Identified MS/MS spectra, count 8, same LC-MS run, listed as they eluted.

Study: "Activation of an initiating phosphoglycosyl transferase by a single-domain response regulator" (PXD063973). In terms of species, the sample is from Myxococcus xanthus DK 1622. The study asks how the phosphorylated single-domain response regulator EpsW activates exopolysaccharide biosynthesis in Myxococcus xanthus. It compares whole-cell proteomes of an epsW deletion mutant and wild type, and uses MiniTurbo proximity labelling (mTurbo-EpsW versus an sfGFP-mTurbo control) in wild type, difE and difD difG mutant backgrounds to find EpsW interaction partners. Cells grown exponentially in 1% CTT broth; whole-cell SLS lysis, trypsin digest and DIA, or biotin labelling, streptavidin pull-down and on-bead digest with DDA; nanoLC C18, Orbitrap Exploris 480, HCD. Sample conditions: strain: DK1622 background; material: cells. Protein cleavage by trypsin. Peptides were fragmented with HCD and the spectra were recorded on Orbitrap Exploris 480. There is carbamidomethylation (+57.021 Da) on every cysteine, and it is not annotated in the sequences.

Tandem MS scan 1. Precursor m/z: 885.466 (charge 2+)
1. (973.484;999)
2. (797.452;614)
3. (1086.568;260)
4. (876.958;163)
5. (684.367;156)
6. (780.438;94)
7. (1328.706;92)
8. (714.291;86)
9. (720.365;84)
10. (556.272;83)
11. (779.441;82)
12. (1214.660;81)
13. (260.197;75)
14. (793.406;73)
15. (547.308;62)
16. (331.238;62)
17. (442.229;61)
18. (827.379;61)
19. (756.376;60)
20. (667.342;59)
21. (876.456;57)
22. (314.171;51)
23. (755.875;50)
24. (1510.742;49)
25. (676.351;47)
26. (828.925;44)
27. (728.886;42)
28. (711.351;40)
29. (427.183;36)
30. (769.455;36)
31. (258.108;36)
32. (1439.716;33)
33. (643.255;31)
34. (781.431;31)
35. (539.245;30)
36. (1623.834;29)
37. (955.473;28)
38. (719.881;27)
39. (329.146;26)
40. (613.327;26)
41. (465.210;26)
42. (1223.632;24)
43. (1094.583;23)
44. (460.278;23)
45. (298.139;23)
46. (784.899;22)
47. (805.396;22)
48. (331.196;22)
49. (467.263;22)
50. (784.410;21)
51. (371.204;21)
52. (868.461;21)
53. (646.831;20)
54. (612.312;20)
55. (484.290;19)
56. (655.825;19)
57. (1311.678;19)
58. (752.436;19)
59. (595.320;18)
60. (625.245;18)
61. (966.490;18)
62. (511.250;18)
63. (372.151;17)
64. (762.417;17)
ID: LAEQNKIPAEESEAIK
Chance of being right: 0.99
Measured neutral mass: 1768.917 Da
Annotation: int EQ at 258.108, y2 at 260.197, int PAE at 298.139, b3 at 314.171, int AEQ at 329.146, y3 at 331.238, int QNK at 371.204, int EQN at 372.151, int PAEE at 427.183, b4 at 442.229, y4 at 460.278, int QNKI at 484.290, b5-NH3 at 539.245, y5 at 547.308, b5 at 556.272, b11++ at 612.312, int PAEESE at 643.255, b12-H2O++ at 646.831, b6-NH3 at 667.342, y6 at 676.351, b6 at 684.367, b13-H2O++ at 711.351, y13-H2O++ at 719.881, y13++ at 728.886, b14++ at 755.875, b14++ isotope at 756.376, a7 at 769.455, b7-H2O at 779.441, y14-NH3++ at 784.899, y14++ at 793.406, b7 at 797.452, y7 at 805.396, y15++ at 828.925, prec-H2O++ at 876.456, prec-NH3++ at 876.958, y9-H2O at 955.473, y9 at 973.484, y10 at 1086.568, b10 at 1094.583, y11 at 1214.660, b11 at 1223.632, y12-NH3 at 1311.678, y12 at 1328.706, b14 at 1510.742, b15 at 1623.834

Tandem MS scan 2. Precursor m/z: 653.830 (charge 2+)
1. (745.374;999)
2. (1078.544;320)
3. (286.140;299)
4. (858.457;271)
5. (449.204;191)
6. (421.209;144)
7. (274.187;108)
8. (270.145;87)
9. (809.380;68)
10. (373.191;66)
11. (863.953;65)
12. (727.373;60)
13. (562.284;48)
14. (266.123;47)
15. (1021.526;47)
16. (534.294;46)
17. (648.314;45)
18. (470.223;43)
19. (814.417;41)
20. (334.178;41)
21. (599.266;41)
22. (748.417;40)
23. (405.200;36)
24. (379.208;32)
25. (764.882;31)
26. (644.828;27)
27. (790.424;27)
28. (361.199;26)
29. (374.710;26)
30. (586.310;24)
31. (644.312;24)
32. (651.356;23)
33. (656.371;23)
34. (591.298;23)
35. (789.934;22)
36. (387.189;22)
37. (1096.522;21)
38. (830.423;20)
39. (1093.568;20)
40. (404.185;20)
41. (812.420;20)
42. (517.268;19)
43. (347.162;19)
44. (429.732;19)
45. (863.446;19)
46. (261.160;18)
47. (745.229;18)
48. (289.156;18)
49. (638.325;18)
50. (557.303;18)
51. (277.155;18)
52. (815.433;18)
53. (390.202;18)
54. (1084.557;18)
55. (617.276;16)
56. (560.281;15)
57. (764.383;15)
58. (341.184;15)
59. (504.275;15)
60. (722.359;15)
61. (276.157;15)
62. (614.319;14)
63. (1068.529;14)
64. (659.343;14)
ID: DIGYLPGSVEEK
Chance of being right: 0.99
Measured neutral mass: 1305.645 Da
Annotation: y2 at 276.157, int YL at 277.155, b3 at 286.140, int IGY at 334.178, int PGSV at 341.184, y7++ at 373.191, y3-H2O at 387.189, y3 at 405.200, a4 at 421.209, y8++ at 429.732, b4 at 449.204, int PGSVE at 470.223, y4 at 504.275, a5 at 534.294, b5 at 562.284, y5 at 591.298, int PGSVEE at 599.266, prec-H2O++ at 644.828, y6 at 648.314, b6 at 659.343, y7-H2O at 727.373, y7 at 745.374, y8 at 858.457, y9 at 1021.526, y10 at 1078.544

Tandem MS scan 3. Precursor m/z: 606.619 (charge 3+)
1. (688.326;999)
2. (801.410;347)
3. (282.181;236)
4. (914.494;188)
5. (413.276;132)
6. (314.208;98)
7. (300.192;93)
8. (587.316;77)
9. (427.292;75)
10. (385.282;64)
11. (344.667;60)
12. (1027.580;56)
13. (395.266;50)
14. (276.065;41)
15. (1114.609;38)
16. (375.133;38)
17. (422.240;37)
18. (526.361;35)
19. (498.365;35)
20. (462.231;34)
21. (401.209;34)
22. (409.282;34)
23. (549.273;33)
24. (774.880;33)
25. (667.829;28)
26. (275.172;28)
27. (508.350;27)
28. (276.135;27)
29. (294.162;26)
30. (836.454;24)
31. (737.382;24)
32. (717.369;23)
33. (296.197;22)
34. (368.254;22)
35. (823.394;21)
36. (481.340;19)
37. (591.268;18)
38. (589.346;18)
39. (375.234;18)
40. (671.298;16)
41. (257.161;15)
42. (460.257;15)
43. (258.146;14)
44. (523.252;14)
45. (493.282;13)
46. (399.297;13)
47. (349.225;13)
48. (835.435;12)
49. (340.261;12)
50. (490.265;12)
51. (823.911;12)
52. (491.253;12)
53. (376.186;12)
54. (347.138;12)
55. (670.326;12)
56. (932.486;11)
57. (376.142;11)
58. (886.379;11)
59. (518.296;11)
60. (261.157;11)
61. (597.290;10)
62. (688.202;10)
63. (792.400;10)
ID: DGPDVDRMPFTPDSIR
Chance of being right: 0.90
Measured neutral mass: 1816.835 Da
Annotation: y5++ at 294.162, y3 at 375.234, y4 at 490.265, y9-H2O++ at 523.252, y14+++ at 549.273, y5 at 587.316, y11++ at 667.829, y12++ at 717.369, y13++ at 774.880, y14++ at 823.394, y7 at 835.435, b8 at 886.379, y8 at 932.486
Probably co-isolated: VSLLLPEGTER (2+, m/z 607.34): b3 at 300.192, b4 at 413.276, y4 at 462.231, b5 at 526.361, y6 at 688.326, y7 at 801.410, y8 at 914.494, y9 at 1027.580, y10 at 1114.609

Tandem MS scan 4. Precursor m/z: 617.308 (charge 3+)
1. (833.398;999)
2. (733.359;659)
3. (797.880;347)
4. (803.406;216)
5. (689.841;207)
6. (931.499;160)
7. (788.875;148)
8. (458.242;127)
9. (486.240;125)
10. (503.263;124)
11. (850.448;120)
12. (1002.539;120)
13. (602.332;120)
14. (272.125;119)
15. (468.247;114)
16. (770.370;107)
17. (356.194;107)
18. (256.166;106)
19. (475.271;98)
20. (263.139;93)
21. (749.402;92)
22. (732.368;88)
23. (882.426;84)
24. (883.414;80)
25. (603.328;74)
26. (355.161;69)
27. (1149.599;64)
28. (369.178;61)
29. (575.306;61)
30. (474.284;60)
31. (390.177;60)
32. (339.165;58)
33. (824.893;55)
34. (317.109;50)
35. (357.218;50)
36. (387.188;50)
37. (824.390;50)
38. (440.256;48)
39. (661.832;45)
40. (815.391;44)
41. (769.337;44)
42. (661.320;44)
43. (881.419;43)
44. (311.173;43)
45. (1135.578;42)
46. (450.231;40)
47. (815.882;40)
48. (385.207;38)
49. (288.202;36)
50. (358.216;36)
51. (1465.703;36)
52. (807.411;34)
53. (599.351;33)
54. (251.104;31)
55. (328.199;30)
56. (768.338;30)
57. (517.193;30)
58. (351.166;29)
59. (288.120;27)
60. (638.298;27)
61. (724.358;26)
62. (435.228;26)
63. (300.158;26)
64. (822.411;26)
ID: ALAESGGDFAKAEEWLR
Chance of being right: 0.99
Measured neutral mass: 1848.902 Da
Annotation: b3 at 256.166, int AES at 288.120, y2 at 288.202, int SGGD at 317.109, b4 at 385.207, y3 at 474.284, y9++ at 575.306, y4 at 603.328, y12++ at 689.841, y13-H2O++ at 724.358, y5 at 732.368, y13++ at 733.359, y14-H2O++ at 788.875, y14++ at 797.880, y6 at 803.406, y15-H2O++ at 824.390, y15-H2O++ isotope at 824.893, y15++ at 833.398, y16-NH3++ at 881.419, y7 at 931.499, y8 at 1002.539, y9 at 1149.599, y13 at 1465.703

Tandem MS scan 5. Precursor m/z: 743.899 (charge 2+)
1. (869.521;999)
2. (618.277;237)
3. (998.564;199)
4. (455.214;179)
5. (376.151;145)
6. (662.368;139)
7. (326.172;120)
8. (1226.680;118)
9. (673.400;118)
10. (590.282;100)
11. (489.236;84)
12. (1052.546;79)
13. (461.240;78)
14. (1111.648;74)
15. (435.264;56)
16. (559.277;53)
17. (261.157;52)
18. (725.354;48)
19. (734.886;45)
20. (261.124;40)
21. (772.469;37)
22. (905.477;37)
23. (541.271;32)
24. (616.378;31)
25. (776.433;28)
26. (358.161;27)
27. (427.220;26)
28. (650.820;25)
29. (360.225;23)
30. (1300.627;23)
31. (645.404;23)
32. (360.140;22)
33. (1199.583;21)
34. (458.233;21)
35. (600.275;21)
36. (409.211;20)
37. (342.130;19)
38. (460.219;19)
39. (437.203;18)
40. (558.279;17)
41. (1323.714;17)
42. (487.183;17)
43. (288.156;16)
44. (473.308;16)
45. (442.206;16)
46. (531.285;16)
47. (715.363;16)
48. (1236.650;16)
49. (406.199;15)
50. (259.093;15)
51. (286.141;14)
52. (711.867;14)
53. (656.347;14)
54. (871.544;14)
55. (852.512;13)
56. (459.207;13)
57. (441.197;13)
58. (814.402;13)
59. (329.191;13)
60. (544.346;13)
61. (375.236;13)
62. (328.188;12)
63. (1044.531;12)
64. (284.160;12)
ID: YPDLEPVGGALTVR
Chance of being right: 0.99
Measured neutral mass: 1485.783 Da
Annotation: b2 at 261.124, int PDL at 326.172, int DLE at 358.161, y3 at 375.236, b3 at 376.151, y9++ at 435.264, int PDLE at 455.214, a4 at 461.240, b4 at 489.236, a5 at 590.282, y6 at 616.378, b5 at 618.277, y13++ at 662.368, y7 at 673.400, y8 at 772.469, b7 at 814.402, y9 at 869.521, y10 at 998.564, y11 at 1111.648, y12 at 1226.680
Probably co-isolated: SVTM[+15.9949]FEMTALVNK (2+, m/z 743.87): y2 at 261.157, b3 at 288.156, y3 at 360.225, y4 at 473.308, y5 at 544.346, y7 at 776.433, y8 at 905.477, y9 at 1052.546, y10 at 1199.583, y11 at 1300.627

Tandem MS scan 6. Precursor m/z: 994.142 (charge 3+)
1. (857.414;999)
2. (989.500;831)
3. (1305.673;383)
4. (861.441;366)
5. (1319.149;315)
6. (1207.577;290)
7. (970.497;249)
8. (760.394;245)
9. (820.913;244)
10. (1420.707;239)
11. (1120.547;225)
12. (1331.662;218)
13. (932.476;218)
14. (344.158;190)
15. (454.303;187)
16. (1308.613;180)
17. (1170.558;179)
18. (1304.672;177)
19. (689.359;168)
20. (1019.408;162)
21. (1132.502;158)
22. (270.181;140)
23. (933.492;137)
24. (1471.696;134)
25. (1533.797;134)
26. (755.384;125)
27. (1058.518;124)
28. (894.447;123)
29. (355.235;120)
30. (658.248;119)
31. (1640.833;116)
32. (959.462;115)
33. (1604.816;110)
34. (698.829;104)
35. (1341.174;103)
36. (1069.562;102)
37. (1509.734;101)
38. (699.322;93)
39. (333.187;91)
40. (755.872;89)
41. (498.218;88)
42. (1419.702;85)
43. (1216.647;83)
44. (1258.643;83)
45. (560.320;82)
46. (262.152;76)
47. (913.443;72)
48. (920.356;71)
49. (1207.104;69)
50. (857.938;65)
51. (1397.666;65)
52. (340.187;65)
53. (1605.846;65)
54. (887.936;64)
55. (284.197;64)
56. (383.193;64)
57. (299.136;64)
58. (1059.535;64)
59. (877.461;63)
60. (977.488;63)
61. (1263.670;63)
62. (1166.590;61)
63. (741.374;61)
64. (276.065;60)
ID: ASANPEAMERLPEIYTSMGATAENIASR
Chance of being right: 0.99
Measured neutral mass: 2979.404 Da
Annotation: y2 at 262.152, y3 at 333.187, int LPE at 340.187, b4 at 344.158, y5 at 560.320, y6 at 689.359, b13++ at 698.829, b14++ at 755.384, y7 at 760.394, y16++ at 857.414, y8 at 861.441, y9 at 932.476, y10 at 989.500, y11 at 1120.547, b11 at 1170.558, y12 at 1207.577, y13 at 1308.613, y24++ at 1319.149, y14 at 1471.696, b14 at 1509.734

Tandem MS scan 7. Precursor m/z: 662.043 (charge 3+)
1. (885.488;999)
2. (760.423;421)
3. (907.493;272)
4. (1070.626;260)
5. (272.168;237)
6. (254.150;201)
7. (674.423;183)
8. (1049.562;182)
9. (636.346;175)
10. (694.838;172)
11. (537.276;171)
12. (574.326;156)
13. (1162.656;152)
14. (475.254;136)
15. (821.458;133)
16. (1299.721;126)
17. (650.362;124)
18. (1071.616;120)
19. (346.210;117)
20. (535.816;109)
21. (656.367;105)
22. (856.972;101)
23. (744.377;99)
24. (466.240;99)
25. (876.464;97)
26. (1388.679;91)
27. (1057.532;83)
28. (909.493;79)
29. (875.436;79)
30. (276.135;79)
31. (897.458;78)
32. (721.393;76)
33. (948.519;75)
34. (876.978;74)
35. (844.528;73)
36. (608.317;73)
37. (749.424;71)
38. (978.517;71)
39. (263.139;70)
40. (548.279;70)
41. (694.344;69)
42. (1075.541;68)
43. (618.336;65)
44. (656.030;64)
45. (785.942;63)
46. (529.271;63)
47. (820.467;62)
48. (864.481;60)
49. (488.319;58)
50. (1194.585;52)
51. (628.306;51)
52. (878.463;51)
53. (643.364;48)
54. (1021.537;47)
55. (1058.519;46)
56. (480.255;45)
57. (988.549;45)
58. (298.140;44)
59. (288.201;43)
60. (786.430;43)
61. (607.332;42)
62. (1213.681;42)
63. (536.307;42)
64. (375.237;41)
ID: TLGAASALHLTQALVASGFR
Chance of being right: 0.90
Measured neutral mass: 1983.107 Da
Annotation: b3-H2O at 254.150, y4 at 466.240, int HLTQ at 480.255, y5 at 537.276, b13++ at 618.336, y6 at 636.346, y12++ at 650.362, prec-H2O+++ at 656.030, prec-NH3+++ at 656.367, y7 at 749.424, y15++ at 785.942, y8 at 820.467, y16++ at 821.458, y17++ at 856.972, y18-H2O++ at 876.464, y18-NH3++ at 876.978, y18++ at 885.488, y9 at 948.519, y10 at 1049.562, y11 at 1162.656, y12 at 1299.721
Probably co-isolated: GTIFQLGADTAFVSVEGAAK (3+, m/z 661.35): y4 at 346.210, y5 at 475.254, y8 at 760.423, y9 at 907.493, b11 at 1075.541

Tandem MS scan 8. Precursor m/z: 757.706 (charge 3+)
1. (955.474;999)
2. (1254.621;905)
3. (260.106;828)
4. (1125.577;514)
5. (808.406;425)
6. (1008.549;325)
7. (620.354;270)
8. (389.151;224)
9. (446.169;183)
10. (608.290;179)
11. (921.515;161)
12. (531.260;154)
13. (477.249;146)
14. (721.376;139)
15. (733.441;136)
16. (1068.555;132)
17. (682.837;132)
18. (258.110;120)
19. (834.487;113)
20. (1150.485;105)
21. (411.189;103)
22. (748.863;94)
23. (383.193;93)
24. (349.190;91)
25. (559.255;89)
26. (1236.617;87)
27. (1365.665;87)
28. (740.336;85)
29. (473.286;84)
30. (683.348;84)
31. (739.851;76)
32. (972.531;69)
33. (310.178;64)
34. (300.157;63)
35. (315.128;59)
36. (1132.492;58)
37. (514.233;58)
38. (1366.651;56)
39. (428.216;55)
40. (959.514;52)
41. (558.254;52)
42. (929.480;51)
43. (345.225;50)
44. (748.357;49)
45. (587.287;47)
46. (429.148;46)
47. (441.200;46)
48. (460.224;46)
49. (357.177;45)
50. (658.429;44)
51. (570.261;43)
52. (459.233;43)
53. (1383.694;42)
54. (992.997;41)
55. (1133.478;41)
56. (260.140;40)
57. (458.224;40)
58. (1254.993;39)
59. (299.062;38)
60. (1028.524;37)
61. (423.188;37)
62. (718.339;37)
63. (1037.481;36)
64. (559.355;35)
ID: QDLTFMENGGGLSSTLFQVAR
Chance of being right: 0.99
Measured neutral mass: 2270.096 Da
Annotation: y3 at 345.225, b3 at 357.177, b4-NH3 at 441.200, b4 at 458.224, y4 at 473.286, b5-H2O at 587.287, y5 at 620.354, y6 at 733.441, y7 at 834.487, y8 at 921.515, y9 at 1008.549, b11 at 1150.485
Probably co-isolated: MQEGIFSLMQMAK (2+, m/z 757.37): b2 at 260.106, y3 at 349.190, b3 at 389.151, b4 at 446.169, y4 at 477.249, b5 at 559.255, y5 at 608.290, y6 at 721.376, y7 at 808.406, y8 at 955.474, b9 at 1037.481, y9 at 1068.555, y10 at 1125.577, y11 at 1254.621